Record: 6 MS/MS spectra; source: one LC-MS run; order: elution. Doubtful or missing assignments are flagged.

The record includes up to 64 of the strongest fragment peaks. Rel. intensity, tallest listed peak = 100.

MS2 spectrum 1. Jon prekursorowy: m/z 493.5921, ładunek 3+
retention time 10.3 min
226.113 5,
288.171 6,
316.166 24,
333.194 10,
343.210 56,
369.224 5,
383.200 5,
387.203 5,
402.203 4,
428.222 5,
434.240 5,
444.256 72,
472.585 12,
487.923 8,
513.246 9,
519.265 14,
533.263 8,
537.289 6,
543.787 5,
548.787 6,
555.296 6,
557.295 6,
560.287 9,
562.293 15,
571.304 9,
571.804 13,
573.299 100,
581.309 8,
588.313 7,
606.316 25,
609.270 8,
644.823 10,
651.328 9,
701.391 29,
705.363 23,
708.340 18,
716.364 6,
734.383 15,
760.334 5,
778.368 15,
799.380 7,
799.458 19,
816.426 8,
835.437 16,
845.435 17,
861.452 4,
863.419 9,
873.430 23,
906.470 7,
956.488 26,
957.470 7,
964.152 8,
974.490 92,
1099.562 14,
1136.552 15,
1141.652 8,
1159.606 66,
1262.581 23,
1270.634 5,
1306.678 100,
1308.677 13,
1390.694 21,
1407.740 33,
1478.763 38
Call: not identified

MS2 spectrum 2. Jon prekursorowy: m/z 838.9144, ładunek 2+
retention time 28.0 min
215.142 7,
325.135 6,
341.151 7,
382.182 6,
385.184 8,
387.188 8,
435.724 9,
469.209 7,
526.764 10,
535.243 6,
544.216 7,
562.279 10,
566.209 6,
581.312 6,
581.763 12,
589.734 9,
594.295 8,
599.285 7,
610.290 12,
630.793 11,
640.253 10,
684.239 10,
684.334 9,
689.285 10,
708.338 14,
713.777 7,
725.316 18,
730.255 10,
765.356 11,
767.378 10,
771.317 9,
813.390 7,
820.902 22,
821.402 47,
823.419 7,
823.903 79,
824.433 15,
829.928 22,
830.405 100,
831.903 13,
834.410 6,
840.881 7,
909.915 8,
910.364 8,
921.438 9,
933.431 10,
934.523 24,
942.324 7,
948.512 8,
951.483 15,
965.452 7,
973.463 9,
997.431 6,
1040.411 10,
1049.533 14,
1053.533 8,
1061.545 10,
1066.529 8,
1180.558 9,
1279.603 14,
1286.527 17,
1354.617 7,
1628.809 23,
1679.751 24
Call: unassigned

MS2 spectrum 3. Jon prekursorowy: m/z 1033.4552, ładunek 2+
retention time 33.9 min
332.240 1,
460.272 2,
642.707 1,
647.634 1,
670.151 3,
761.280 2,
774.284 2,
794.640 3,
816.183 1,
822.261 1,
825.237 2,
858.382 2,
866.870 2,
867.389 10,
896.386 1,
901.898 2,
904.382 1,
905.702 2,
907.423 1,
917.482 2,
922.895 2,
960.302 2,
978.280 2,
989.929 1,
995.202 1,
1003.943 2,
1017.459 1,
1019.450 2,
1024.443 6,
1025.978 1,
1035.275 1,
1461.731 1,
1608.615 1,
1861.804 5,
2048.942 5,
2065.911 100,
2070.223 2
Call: no confident match

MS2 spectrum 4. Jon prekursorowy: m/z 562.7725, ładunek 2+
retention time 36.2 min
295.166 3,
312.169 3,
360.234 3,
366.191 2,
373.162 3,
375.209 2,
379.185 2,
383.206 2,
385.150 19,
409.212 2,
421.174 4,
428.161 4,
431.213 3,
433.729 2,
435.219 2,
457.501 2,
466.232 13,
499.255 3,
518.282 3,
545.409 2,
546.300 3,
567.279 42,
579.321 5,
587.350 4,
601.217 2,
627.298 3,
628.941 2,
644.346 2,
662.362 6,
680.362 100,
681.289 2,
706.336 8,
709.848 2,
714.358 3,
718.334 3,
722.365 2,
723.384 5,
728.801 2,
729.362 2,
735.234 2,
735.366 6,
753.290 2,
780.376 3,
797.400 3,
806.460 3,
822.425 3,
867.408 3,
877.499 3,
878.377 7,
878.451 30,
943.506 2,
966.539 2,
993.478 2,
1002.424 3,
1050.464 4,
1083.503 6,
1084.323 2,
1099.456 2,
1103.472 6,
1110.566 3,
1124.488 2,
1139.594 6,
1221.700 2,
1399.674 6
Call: none found

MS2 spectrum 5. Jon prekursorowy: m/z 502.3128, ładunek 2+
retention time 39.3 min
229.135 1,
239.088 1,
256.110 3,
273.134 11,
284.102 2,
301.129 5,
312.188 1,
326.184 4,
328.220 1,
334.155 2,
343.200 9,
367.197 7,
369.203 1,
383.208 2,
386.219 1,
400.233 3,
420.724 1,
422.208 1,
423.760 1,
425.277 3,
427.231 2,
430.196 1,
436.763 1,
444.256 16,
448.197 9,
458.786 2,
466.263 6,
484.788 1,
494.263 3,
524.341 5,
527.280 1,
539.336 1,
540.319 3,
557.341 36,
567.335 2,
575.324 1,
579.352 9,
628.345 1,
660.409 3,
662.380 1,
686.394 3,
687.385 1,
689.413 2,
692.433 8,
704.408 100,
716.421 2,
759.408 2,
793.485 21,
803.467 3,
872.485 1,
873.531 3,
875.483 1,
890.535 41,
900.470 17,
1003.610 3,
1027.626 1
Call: not identified

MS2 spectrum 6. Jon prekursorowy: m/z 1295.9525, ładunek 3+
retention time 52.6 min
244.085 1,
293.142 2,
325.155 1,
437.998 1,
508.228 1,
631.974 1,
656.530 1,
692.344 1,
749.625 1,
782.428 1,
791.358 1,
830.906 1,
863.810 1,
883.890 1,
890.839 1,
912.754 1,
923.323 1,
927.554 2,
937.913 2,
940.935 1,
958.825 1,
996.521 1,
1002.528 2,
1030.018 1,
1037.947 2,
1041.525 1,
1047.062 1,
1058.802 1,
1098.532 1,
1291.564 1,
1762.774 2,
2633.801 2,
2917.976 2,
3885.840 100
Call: unidentified

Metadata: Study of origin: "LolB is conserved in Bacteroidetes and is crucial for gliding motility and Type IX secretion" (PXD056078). Sample: Flavobacterium johnsoniae. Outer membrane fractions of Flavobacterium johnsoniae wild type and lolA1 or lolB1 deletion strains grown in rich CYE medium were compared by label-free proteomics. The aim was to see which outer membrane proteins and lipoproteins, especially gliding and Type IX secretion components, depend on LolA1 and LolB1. Proteins were digested with trypsin. These spectra were measured on timsTOF Pro.